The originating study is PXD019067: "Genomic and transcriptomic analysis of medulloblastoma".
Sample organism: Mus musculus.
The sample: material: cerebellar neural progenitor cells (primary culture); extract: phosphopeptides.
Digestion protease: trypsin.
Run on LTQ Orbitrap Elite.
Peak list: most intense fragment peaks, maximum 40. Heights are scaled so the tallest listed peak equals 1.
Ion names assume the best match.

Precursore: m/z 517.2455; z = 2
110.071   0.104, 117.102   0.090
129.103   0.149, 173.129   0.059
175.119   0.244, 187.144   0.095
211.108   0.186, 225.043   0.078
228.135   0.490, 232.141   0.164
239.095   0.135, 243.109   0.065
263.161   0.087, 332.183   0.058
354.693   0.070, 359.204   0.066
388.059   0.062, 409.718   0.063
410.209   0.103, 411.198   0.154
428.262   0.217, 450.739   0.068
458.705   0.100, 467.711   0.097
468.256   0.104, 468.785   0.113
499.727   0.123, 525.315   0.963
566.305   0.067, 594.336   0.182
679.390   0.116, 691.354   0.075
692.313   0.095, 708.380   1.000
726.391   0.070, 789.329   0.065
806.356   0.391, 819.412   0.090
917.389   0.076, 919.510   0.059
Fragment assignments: 175.119 [y1 +R], 232.141 [y2 +G], 428.262 [y4 +PV], 525.315 [y5 +P], 263.161 [y5²⁺], 692.313 [y6 +S(+79.97)], 806.356 [y7 +N], 467.711 [y8²⁺ +Q], 228.135 [b2 +VQ], 594.336 [y6-H3PO4], 708.380 [y7-H3PO4], 789.329 [y7-NH3], 354.693 [y7-H3PO4²⁺], 917.389 [y8-NH3], 458.705 [y8-H2O²⁺], 211.108 [b2-NH3], 411.198 [b4-H3PO4], 468.256 [p-H3PO4²⁺], 243.109 [int(QN)]
Assignment: VQNS(+79.97)PPVGR
Estimated confidence: very strong
Formula: C40H69N14O16P
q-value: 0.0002
Species: Mus musculus
Residues the ladder does not order: P6-V7